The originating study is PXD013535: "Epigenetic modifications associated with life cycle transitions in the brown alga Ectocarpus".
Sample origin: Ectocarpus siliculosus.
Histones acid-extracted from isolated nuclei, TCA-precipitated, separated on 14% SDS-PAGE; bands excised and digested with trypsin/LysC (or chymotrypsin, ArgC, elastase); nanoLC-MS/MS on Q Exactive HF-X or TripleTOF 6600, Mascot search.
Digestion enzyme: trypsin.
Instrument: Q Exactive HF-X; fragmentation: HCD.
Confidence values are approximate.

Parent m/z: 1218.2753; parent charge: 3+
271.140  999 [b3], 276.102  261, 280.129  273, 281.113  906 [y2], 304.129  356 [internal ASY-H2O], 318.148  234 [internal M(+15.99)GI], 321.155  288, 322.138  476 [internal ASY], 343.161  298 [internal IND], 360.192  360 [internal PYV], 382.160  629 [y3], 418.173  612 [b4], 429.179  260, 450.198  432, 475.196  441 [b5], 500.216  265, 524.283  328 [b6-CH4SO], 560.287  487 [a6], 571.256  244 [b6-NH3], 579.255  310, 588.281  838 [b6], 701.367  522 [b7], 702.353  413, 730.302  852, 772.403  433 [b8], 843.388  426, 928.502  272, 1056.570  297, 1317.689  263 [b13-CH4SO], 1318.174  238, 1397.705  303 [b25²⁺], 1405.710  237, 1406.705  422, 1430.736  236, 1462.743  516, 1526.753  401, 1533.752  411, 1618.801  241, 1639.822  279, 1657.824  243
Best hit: AAQM(+15.99)GILALMVHEELNNKPYVINDLVGASYTFN(+0.98)
Certainty: 0.80